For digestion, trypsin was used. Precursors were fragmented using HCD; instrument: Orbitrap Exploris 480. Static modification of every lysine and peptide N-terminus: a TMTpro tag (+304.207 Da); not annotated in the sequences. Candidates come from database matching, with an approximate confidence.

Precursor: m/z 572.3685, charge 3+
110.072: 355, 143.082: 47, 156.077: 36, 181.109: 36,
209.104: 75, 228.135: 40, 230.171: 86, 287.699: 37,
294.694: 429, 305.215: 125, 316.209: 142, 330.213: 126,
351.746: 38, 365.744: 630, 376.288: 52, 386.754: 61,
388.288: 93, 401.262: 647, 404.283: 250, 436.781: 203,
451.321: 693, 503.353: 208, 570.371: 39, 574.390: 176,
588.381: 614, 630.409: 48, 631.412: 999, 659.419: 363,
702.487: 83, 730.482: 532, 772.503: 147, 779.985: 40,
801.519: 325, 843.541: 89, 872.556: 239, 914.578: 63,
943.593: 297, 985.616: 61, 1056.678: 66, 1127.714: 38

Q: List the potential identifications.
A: VVAGVAAALAHK
Match probability: 0.99

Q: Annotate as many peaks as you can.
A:
631.41 b4+
451.32 y1+
588.38 y2+
730.48 b5+
294.69 y2++
659.42 y3+
110.07 imm H
801.52 b6+
943.59 b8+
404.28 b1+
872.56 b7+
503.35 b2+
574.39 b3+
772.50 y4+
330.21 y3++
305.22 cleaved tag
843.54 y5+
702.49 a5+
209.10 int. AH
1056.68 b9+
914.58 y6+
386.75 y4++
985.62 y7+
376.29 a1+
143.08 int. AA
228.14 int. VAG
570.37 y2-H2O+
1127.71 b10+
181.11 int. AH-CO

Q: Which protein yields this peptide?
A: Beta-globin (Hbb-bs, A8DUK4), residues 134 to 145; it is shared, with other genes numbering 1.

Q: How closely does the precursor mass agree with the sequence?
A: Using the theoretical m/z of 572.3656, one obtains an error of +5.0 ppm.

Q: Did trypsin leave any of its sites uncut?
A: Missed cleavages: none.